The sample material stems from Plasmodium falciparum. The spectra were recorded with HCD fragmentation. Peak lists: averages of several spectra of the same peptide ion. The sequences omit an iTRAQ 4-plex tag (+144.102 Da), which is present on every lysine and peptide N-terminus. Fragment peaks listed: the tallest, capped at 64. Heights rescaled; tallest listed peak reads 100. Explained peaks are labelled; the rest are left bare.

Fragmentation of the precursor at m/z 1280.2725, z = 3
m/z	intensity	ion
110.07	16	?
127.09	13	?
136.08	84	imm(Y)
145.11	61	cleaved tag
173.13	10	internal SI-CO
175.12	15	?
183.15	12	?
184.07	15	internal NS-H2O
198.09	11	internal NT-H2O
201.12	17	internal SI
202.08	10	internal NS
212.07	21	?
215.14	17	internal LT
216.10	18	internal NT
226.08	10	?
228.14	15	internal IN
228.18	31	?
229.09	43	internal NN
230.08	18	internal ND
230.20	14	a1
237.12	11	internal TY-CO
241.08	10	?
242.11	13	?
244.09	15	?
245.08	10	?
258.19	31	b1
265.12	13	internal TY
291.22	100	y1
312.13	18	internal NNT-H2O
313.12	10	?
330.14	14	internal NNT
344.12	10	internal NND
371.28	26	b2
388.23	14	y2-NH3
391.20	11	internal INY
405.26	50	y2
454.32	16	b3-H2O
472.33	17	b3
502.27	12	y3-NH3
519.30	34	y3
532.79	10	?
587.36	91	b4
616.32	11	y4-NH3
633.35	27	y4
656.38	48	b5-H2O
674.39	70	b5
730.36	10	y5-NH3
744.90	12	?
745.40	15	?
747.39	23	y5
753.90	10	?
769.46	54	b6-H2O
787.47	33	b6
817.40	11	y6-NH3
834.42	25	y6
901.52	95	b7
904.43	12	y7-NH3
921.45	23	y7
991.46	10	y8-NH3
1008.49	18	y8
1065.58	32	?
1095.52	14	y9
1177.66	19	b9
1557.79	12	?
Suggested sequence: ILTDSINYLNNTYTASIMNNNDNSSSSNNNNK
Certainty: confident, 99%
Modified residues: only the fixed ones | Elemental formula: C152[13C]6H252N46[15N]2O61S | Explained intensity: 83%